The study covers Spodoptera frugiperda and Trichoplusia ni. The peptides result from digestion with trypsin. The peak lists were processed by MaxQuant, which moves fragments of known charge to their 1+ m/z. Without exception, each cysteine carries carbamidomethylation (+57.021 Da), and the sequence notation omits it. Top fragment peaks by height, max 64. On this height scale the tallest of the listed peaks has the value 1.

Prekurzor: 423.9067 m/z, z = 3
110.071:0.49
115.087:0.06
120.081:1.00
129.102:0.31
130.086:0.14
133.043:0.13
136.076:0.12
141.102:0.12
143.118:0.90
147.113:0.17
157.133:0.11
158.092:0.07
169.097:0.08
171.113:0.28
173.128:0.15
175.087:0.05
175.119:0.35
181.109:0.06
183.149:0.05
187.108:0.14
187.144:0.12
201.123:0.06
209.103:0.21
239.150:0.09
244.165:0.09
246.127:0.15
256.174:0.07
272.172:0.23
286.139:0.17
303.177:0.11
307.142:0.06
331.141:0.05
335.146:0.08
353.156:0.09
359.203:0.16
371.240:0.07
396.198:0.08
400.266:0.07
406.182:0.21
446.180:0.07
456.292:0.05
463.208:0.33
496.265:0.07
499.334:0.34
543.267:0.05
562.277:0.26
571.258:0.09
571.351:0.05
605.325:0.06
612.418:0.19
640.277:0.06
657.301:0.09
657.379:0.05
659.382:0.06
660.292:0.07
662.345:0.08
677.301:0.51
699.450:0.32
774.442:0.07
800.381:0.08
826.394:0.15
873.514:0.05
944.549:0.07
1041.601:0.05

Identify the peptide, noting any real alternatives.
HAGSAFSLVRPK
Reliability: 99%

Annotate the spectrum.
147.113	y1
244.165	y2
400.266	y3
499.334	y4
612.418	y5
699.450	y6
209.103	b2
353.156	b4
571.258	b6
129.102	y1-H2O
130.086	y1-NH3
335.146	b4-H2O
406.182	b5-H2O
640.277	b7-H2O
181.109	a2
543.267	a6
456.292	int. SLVR
110.071	imm H
120.081	imm F